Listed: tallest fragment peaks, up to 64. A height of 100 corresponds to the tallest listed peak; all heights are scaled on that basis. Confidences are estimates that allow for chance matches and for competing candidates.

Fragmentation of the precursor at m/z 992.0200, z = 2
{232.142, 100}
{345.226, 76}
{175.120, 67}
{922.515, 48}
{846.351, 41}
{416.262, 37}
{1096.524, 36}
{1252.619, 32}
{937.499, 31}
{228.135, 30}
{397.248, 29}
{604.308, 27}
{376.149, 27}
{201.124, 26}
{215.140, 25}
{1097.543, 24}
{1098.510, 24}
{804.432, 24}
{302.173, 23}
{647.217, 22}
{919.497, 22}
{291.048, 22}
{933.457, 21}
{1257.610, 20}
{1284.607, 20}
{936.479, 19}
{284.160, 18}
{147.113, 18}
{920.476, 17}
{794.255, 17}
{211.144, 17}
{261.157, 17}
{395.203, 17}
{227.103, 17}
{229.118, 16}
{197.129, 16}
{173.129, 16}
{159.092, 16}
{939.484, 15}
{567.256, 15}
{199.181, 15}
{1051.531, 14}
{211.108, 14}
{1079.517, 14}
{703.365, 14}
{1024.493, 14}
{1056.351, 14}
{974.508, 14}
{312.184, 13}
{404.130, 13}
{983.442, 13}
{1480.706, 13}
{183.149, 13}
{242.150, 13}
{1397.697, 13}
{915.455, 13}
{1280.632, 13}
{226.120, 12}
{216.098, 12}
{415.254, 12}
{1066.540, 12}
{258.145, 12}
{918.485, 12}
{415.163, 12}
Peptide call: SITIIGGGFLGSELAC(triox)ALGR
Assignment confidence: 90%
Other possibilities: none in contention
Modified residues: trioxidation on C16
Formula: C85H143N23O29S
Calculated mass: 1982.0143 Da
Error: +5.6 ppm
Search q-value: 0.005
Source protein: Apoptosis-inducing factor 1, mitochondrial (AIFM1, O95831)
Protein positions: 302-321
Species: Homo sapiens
Labelled peaks:
a2	173.129
y1	175.120
b2	201.124
int IGG	228.135
y2	232.142
int ALG	242.150
int LGS	258.145
b3-H2O	284.160
b3	302.173
y3	345.226
b4-H2O	397.248
b4	415.254
y4	416.262
y5	567.256
y19-H2O 2+	939.484
y10	1024.493
y12	1284.607

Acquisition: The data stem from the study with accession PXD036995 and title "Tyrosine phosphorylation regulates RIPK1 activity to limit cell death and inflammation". organism=Homo sapiens. Conditions of this sample: strain: HEK293T; material: cells; genotype: overexpression of Flag-tagged human RIPK1; treatment: anti-Flag pull-down of Flag-RIPK1; extract: anti-Flag immunoprecipitate, in-gel tryptic digest. The protein sample was treated with trypsin for digestion. Instrument: Orbitrap Fusion; fragmentation: HCD.